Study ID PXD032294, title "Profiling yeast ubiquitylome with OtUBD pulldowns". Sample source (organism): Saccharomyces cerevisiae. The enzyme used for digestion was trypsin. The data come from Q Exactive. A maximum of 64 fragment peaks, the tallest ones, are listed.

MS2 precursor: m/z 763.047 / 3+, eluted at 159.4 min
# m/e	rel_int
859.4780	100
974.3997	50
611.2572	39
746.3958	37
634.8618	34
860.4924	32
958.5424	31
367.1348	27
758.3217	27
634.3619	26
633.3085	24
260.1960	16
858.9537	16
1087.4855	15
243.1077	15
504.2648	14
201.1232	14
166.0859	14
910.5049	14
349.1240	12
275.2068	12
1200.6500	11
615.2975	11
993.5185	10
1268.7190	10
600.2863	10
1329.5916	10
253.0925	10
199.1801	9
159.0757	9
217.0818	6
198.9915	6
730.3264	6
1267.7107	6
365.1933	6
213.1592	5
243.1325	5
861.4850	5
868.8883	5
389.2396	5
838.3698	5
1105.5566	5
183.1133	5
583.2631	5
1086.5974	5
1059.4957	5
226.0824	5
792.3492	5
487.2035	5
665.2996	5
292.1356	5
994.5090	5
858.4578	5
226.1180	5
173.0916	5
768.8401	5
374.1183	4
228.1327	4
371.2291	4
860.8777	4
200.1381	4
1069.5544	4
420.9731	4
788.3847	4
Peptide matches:
- HDNPFFTDLNQVLIEDELK, 99%
Calculated monoisotopic mass: 2286.1168 Da
Explained intensity: 63%
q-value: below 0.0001
Source protein: Arrestin-related trafficking adapter 3 (ALY2, P47029)
Position in protein: 849-867
Order not fixed by the main ion series: H1-D2, P4-F5, T7-D8, L18-K19
Fragment assignments:
ion	m/z
y7+	859.4780
b8+	974.3997
b5+	611.2572
y6+	746.3958
y8+	958.5424
b3+	367.1348
b6+	758.3217
y5+	633.3085
y2+	260.1960
b9+	1087.4855
NQ internal	243.1077
y4+	504.2648
b3-H2O+	349.1240
y10+	1200.6500
y5-H2O+	615.2975
b11+	1329.5916
b2+	253.0925
TD internal	217.0818
a6+	730.3264
y6-NH3++	365.1933
VL internal	213.1592
IE internal	243.1325
y3+	389.2396
a5+	583.2631
y9+	1086.5974
a9+	1059.4957
IEDE internal	487.2035
b11++	665.2996
EDE internal	374.1183
LN internal	228.1327
y3-H2O+	371.2291
LN-CO internal	200.1381